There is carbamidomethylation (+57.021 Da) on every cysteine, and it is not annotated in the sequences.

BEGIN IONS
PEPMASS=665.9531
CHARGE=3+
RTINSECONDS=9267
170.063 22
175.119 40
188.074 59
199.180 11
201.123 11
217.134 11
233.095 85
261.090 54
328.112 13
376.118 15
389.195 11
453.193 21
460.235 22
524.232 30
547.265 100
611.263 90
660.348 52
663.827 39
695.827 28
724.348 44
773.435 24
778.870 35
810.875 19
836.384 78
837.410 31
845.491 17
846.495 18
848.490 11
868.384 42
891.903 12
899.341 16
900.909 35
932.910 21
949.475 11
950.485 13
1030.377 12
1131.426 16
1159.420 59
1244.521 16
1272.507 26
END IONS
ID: MEDTEPFSAELLSAMM[Oxidation]R, carrying a sodium ion in place of a proton (+21.982 Da) at an undetermined site
Probability: 50%
Next best: MEDTEPFSAELLSAM[Oxidation]MR + a sodium ion in place of a proton (+21.982 Da) (site open) (40%)
Positional isomers that this scan does not fully resolve.
From protein: Guanine nucleotide-binding protein G(o) subunit alpha (Gnao1, P18872) | Protein positions: 114-130 | Observed mass: 1994.837 Da
Peak labels for the leading candidate:
175.12: y1+
453.19: y3+
524.23: y4+
611.26: y5+
724.35: y6+
810.88: y14++
868.38: y15++
932.91: y16++
261.09: b2+
376.12: b3+
1030.38: b9+
1159.42: b10+
1272.51: b11+
389.20: y3-CH4SO+
460.24: y4-CH4SO+
547.27: y5-CH4SO+
660.35: y6-CH4SO+
773.44: y7-CH4SO+
778.87: y14-CH4SO++
836.38: y15-CH4SO++
900.91: y16-CH4SO++
233.10: a2+
1131.43: a10+
201.12: int. LS

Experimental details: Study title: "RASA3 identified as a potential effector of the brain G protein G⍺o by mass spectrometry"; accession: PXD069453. The sample was taken from Mus musculus. Sample conditions: material: whole brain lysate immunoprecipitate; treatment: anti-Gαo IP, GDP; dose: 100 µM nucleotide; extract: gel plug in-gel tryptic digest. Enzyme: trypsin. Instrument and fragmentation method: Q Exactive Plus, HCD.